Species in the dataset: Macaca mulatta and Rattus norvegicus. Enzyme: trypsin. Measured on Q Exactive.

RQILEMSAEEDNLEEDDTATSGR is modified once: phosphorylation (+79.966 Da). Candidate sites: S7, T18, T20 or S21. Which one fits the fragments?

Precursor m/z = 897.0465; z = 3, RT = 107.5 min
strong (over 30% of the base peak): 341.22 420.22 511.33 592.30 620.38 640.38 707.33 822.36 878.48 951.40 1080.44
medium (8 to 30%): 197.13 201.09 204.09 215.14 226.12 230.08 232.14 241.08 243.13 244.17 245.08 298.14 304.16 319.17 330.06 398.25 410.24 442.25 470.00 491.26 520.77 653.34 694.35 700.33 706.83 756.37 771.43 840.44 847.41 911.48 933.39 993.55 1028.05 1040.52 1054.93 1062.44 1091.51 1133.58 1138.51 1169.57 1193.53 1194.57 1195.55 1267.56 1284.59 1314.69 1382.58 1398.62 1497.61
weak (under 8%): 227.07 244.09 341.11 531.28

The peptide is RQILEMS[Phospho]AEEDNLEEDDTATSGR, with the modification on S7. A modification at S7 accounts for y8 at 822.36, y9 at 951.40 and y10 at 1080.44, whereas one at T18 does not. On the basis of y8 at 822.36, y9 at 951.40 and y10 at 1080.44, the site that fits is S7, not T20. S7 accounts for y8 at 822.36, y9 at 951.40 and y10 at 1080.44, which S21 cannot do.

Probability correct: 0.99
Annotated peaks: 201.09: int. AE, 215.14: int. LE-CO, 227.07: int. ED-H2O, 230.08: int. DN, 232.14: y2, 243.13: int. LE, 245.08: int. ED, 319.17: y3, 398.25: b3, 420.22: y4, 491.26: y5, 511.33: b4, 520.77: b9-H3PO4(2+), 592.30: y6, 640.38: b5, 707.33: y7, 756.37: b13-H3PO4(2+), 771.43: b6, 822.36: y8, 840.44: b7-H3PO4, 911.48: b8-H3PO4, 933.39: y9-H2O, 951.40: y9, 1040.52: b9-H3PO4, 1062.44: y10-H2O, 1080.44: y10, 1138.51: b9, 1169.57: b10-H3PO4, 1193.53: y11, 1267.56: b10, 1284.59: b11-H3PO4, 1382.58: b11, 1398.62: b12-H3PO4